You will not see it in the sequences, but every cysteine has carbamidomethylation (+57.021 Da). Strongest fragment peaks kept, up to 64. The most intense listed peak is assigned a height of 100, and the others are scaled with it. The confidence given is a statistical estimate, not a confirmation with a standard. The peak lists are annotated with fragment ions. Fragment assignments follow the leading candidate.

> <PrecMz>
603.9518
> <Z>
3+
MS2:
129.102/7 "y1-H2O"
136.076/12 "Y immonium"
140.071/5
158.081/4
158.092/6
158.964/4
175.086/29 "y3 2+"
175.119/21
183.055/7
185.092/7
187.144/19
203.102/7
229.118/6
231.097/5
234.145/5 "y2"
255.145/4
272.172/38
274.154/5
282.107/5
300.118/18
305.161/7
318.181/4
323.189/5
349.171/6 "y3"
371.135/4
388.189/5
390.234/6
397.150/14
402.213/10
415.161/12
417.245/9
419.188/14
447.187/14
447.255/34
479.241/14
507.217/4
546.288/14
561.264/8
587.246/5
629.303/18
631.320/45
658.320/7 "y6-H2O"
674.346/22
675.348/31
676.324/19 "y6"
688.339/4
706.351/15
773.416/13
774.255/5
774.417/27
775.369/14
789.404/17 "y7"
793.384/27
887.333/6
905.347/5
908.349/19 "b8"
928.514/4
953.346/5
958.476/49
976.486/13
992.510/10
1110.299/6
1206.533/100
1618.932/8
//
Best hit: SDAHNYYGILNNVDSK 0.90
Formula: C78H116N22O28
Theoretical neutral mass: 1808.8329 Da
Precursor mass error: +0.3 ppm
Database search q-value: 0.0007
Protein: Putative subtilase family protein (NCAV_0189, A0A2K5AP55)
Protein's organism: Candidatus Nitrosocaldus

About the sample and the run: Species: Candidatus Nitrosocaldus cavascurensis. Recorded for this sample: material: cell membrane fraction; medium: freshwater medium with 1 mM ammonium chloride and 1 mM pyruvate; setting: bioreactor batch culture at 68 °C, pH 7.0; extract: n-dodecyl-beta-D-maltoside solubilized membrane proteins, blue-native PAGE gel bands. The digesting enzyme was trypsin. Mass spectrometer: Q Exactive HF. Charge deconvolution was applied to those fragments whose charge was readable.